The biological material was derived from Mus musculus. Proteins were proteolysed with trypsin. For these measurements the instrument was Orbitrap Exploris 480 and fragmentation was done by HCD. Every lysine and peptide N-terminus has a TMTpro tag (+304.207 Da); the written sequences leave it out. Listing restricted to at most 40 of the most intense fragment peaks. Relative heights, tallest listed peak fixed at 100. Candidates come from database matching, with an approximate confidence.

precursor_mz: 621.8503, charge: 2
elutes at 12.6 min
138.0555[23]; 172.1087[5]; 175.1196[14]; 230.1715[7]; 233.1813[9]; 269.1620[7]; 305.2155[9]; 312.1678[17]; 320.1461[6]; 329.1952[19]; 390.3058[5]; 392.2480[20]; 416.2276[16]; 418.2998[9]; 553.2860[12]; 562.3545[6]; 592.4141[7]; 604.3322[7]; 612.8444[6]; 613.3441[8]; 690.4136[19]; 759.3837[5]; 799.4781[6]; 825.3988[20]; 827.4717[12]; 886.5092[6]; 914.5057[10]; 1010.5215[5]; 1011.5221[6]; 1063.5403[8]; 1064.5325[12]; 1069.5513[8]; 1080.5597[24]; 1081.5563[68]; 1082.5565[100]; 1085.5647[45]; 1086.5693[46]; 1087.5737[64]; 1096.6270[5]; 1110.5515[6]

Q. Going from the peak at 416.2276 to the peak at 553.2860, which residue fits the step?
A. The interval measures 137.0584 and matches histidine (H), residue mass 137.0589.

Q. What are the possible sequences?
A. LGSQHSPGR (confidence 99%)

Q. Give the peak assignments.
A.
mz,ion
175.1196,y1
329.1952,y3
416.2276,y4
553.2860,y5
825.3988,y8
418.2998,b1
562.3545,b3
690.4136,b4
827.4717,b5
914.5057,b6
312.1678,y3-17
390.3058,a1
799.4781,a5
886.5092,a6
612.8444,precursor-18(2+)
305.2155,whole tag
613.3441,precursor-18(2+) isotope

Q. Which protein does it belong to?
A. Abl interactor 1 (Abi1, Q8CBW3), residues 220 to 228; number of other genes with the same peptide: 1.

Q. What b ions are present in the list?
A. b1, b3, b4, b5 and b6.

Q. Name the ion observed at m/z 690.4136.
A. That peak, m/z 690.4136, is b4: the first 4 residues (LGSQ), charge 1+.

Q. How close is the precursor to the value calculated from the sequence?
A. Compared with the calculated m/z (621.8473), the error amounts to +4.8 ppm.